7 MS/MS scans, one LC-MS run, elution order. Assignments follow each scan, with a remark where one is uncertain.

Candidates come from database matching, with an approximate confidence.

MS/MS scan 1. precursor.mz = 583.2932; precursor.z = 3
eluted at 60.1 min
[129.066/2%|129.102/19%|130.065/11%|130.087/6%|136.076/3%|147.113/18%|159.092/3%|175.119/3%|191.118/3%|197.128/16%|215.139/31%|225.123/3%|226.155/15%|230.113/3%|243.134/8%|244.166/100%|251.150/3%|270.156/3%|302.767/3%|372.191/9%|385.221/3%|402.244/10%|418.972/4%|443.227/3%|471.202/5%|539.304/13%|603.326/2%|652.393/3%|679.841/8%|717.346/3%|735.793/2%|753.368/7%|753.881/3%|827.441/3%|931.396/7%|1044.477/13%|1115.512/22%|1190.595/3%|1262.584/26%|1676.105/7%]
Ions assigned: 147.113 y1, 244.166 y2, 717.346 y6, 679.841 y11(2+), 753.368 y12(2+), 243.134 b2, 129.102 y1-H2O, 130.087 y1-NH3, 226.155 y2-H2O, 471.202 y4-NH3, 225.123 b2-H2O, 372.191 b3-H2O, 443.227 b4-H2O, 827.441 b7-H2O, 215.139 a2, 230.113 TQ internal, 385.221 LRD internal, 159.092 imm W
Call: ELFALRDWTQEDPK, probability 90%
Chemical formula: C79H118N20O25 | Calculated monoisotopic mass: 1746.8577 Da | Mass error: +0.0 ppm | Source protein: Succinate--CoA ligase [ADP-forming] subunit beta, mitochondrial (ScsbetaA, Q95U38) | Observed mass: 1746.858 Da

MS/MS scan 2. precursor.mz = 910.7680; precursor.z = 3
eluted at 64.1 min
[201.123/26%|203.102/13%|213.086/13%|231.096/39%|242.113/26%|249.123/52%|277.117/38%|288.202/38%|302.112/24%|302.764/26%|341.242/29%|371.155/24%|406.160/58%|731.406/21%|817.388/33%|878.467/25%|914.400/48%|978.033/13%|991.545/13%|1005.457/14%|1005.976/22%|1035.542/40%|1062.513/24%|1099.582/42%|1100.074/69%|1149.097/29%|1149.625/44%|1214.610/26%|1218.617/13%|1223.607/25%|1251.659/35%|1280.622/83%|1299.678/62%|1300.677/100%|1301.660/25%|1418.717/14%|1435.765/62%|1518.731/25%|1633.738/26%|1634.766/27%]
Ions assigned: no ion series assigned
Call: none found
Observed mass: 2729.282 Da

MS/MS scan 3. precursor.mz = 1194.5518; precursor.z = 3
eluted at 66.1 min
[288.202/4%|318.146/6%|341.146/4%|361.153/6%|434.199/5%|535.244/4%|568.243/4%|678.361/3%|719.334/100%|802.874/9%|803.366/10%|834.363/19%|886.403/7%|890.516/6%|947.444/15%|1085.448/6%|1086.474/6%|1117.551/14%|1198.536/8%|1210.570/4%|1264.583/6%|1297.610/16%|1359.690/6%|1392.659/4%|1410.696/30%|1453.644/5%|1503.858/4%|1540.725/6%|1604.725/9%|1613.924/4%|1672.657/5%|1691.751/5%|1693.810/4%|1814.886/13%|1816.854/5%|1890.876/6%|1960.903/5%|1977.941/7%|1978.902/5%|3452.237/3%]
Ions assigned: 434.199 y4, 535.244 y5, 719.334 y7, 834.363 y8, 947.444 y9, 1117.551 y11, 1264.583 y12, 1392.659 y13, 1604.725 y15, 802.874 y15(2+), 1691.751 y16, 1086.474 y20(2+), 361.153 b3, 1085.448 b10, 1198.536 b11, 1297.610 b12, 1410.696 b13, 1890.876 b17, 1977.941 b18, 1540.725 y15-CH4SO, 318.146 PGY internal, 341.146 PDQ internal, 568.243 PGYYS internal
Call: SIC(cam)C(cam)PSSGVHIVLPGYYSPDQM(ox)GLLDPSTSDGR, probability 90%
Chemical formula: C152H237N41O53S3 | Calculated monoisotopic mass: 3580.6273 Da | Mass error: +1.8 ppm | Source protein: Glycerol-3-phosphate dehydrogenase (Gpo1, Q7K569) | Observed mass: 3580.634 Da

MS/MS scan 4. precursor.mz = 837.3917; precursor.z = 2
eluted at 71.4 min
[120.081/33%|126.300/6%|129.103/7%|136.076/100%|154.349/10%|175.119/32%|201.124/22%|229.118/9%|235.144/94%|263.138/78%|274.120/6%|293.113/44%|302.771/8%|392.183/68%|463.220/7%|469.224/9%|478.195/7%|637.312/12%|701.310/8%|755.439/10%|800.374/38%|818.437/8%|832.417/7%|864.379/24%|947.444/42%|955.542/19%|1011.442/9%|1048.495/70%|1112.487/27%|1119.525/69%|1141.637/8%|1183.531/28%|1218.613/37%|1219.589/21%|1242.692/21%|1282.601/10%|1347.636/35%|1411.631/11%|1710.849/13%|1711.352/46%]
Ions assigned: 175.119 y1, 469.224 y3, 701.310 y5, 864.379 y6, 1011.442 y7, 1112.487 y8, 1183.531 y9, 1282.601 y10, 1411.631 y11, 263.138 b2, 392.183 b3, 637.312 y5-CH4SO, 800.374 y6-CH4SO, 947.444 y7-CH4SO, 1048.495 y8-CH4SO, 1119.525 y9-CH4SO, 1347.636 y11-CH4SO, 235.144 a2, 201.124 EV-CO internal, 229.118 EV internal, 293.113 YE internal, 463.220 YEVA internal, 120.081 imm F, 136.076 imm Y
Call: VYEVATFYTMFM(ox)R, probability 90% or VYEVATFYTM(ox)FMR, probability 10%
The peaks do not settle the modification site.
Chemical formula: C78H112N16O21S2 | Calculated monoisotopic mass: 1672.7629 Da | Mass error: +3.5 ppm | Source protein: GH08937p (ND-24, Q7JYN2) | Observed mass: 1672.769 Da

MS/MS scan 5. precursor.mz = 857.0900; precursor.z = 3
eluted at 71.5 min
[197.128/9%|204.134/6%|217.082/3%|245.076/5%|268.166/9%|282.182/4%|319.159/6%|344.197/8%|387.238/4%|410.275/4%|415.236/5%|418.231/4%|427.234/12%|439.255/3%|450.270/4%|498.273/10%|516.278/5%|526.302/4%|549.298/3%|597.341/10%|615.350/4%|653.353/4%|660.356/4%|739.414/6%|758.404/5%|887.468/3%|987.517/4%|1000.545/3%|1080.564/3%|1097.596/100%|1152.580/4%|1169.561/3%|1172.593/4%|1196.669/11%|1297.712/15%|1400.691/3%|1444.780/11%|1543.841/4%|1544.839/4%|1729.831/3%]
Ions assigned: 204.134 y2, 319.159 y3, 418.231 y4, 660.356 y6, 987.517 y9, 1172.593 y11, 1400.691 y13, 1729.831 y16, 245.076 b2, 1169.561 b10, 217.082 a2
Call: DEWPALKPTMPMGQMPVLEVDGK, probability 90%
Chemical formula: C114H181N27O34S3 | Calculated monoisotopic mass: 2568.2426 Da | Mass error: +2.2 ppm | Source protein: Glutathione S-transferase S1 (GstS1, P41043) | Observed mass: 2568.248 Da

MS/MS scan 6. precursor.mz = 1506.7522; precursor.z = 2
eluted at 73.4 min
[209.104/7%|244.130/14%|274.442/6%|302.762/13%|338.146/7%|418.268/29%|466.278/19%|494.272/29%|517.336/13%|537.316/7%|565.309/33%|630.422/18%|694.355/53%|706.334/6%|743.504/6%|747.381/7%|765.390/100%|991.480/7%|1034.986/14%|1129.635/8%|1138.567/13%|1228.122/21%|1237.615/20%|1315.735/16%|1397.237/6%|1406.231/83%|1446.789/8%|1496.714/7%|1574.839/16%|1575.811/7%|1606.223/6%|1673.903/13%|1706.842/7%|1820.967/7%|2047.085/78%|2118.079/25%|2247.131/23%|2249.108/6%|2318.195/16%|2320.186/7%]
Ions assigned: no ion series assigned
Call: unidentified
Observed mass: 3011.490 Da

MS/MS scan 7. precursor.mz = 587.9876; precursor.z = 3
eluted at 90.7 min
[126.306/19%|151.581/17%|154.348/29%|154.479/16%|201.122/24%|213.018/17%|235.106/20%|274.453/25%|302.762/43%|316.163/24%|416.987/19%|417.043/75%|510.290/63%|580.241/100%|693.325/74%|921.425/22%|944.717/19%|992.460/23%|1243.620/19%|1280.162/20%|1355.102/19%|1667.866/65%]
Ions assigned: 580.241 y5, 693.325 y6, 921.425 y8, 992.460 y9, 235.106 b2, 201.122 y2-NH3, 316.163 b3-H2O, 510.290 PILAD internal
Call: FSVIPILADILSDC(cam)AK, probability 90%
Chemical formula: C80H132N18O24S | Calculated monoisotopic mass: 1760.9383 Da | Mass error: +1.5 ppm | Source protein: V-type proton ATPase subunit H (VhaSFD, Q9V3J1) | Observed mass: 1760.941 Da

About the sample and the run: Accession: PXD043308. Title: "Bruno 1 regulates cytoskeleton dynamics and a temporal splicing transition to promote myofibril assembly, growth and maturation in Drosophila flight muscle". Taxonomy: Drosophila melanogaster. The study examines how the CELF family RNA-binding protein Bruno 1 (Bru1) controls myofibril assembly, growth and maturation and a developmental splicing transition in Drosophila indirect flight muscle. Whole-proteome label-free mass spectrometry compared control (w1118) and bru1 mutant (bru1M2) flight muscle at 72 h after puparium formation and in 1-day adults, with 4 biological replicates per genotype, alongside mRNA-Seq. Sample details: material: flight muscle. Protease used: trypsin. The mass spectrometer used was Q Exactive HF, with HCD as the fragmentation method.